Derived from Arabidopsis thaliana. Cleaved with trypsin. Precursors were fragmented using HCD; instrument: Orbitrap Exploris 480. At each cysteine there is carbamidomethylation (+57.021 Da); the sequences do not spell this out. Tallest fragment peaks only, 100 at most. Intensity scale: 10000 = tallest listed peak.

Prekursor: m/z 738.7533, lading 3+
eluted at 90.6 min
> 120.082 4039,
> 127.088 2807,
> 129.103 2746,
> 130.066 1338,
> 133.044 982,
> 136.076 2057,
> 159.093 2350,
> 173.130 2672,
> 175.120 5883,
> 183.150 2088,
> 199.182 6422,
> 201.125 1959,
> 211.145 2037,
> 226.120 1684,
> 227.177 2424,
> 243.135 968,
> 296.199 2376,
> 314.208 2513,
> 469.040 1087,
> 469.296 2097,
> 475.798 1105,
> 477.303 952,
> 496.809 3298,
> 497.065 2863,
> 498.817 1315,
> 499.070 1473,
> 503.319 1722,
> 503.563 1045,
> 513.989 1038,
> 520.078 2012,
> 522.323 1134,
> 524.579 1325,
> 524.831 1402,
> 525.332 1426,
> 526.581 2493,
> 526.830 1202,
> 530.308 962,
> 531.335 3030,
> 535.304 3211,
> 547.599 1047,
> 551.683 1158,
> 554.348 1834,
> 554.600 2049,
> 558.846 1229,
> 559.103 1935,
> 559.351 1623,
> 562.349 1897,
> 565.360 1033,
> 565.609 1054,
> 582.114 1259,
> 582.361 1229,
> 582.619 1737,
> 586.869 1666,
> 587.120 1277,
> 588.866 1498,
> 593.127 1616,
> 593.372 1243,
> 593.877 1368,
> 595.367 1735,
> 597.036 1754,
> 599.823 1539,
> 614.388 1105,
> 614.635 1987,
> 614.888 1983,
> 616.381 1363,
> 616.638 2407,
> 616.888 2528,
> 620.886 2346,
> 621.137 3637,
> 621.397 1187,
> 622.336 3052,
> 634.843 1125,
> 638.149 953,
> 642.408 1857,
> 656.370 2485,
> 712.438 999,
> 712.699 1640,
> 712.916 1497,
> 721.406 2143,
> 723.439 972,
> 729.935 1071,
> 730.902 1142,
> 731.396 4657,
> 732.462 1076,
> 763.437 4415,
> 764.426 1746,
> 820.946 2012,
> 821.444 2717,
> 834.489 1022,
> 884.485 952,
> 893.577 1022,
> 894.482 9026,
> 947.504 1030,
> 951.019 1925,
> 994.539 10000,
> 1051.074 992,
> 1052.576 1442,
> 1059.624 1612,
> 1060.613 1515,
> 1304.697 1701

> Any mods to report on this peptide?
None to report.

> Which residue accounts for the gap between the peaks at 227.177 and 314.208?
Gap 87.031: serine (S), residue mass 87.032.

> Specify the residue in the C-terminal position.
Arginine (R)

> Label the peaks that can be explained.
- immonium F, 120.08
- immonium C(cam), 133.04
- y1, 175.12
- a2, 199.18
- b2, 227.18
- b3-H2O, 296.20
- b3, 314.21
- y9++, 535.30
- y10++, 599.82
- y11++, 656.37
- y12++, 712.92
- y13++, 763.44
- y14++, 820.95
- y14++ isotope, 821.44
- y15++, 894.48
- y16++, 951.02
- y17++, 994.54
- y18++, 1051.07
- y9-NH3, 1052.58

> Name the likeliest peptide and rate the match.
LISIFDTLIEPCAISRPIR
Certainty: 90%
Close rivals: none